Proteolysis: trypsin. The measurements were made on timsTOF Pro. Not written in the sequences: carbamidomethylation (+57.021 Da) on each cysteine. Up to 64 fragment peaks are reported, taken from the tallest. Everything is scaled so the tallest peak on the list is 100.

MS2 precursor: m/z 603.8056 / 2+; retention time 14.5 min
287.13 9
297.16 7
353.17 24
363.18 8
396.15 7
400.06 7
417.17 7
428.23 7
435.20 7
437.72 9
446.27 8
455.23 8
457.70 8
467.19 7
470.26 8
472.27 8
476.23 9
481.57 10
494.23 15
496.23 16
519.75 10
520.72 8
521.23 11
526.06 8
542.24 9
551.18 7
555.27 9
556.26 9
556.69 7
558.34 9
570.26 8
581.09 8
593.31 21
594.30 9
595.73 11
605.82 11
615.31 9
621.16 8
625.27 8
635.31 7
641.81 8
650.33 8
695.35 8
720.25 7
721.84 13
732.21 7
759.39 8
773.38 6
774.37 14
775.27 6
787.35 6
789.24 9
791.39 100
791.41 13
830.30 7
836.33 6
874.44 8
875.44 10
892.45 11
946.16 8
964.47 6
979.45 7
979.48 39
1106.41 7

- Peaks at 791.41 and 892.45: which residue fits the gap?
  Here the gap is 101.04, a match for threonine (T) with its residue mass of 101.05.

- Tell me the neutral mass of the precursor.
  The neutral mass is 1205.597 Da, from (m/z − 1.00728) × 2.

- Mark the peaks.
  297.16	y5++
437.72	y8-H2O++
476.23	y4-H2O
494.23	y4
593.31	y5
773.38	y7-H2O
774.37	y7-NH3
791.41	y7
874.44	y8-H2O
875.44	y8-NH3
892.45	y8
979.48	y9

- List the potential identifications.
  LNSTPTVTSMR
Chance of being right: 0.99

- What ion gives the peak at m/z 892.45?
  Identity of m/z 892.45: y8 - the last 8 residues (TPTVTSMR), charge 1+.

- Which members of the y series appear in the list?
  y4, y5, y7, y8 and y9.